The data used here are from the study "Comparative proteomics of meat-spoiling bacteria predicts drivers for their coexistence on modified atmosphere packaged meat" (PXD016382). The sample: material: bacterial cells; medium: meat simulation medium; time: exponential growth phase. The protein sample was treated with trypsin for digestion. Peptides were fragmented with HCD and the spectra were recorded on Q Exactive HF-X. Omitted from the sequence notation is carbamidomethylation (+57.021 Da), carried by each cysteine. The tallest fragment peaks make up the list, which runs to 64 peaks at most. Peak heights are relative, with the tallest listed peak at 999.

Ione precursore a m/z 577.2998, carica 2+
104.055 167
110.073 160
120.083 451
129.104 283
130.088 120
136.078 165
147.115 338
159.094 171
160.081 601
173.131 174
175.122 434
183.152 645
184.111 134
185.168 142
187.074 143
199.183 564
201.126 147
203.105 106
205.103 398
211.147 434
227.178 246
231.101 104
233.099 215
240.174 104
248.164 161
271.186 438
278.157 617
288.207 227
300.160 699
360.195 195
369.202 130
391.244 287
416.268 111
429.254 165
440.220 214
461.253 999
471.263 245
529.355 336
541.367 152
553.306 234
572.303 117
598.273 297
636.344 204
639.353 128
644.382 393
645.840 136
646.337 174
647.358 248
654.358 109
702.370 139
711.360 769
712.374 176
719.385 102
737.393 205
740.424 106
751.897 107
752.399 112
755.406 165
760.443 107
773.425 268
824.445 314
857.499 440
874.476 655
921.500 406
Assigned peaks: y1 = 175.122, y4 = 598.273, y5 = 711.360, y6 = 824.445, y7 = 921.500, y7++ = 461.253, b2 = 233.099, y5-CH4SO = 647.358, y6-CH4SO = 760.443, y7-CH4SO = 857.499, y7-CH4SO++ = 429.254, a2 = 205.103, imm M = 104.055, imm F = 120.083
Candidate sequences: {"MTPLLEM[Oxidation]FR": "confident, 99%"}
Formula: C51H84N12O14S2 | Calculated monoisotopic mass: 1152.5671 Da | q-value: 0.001 | Order taken from the database: M1-T2, E6-F8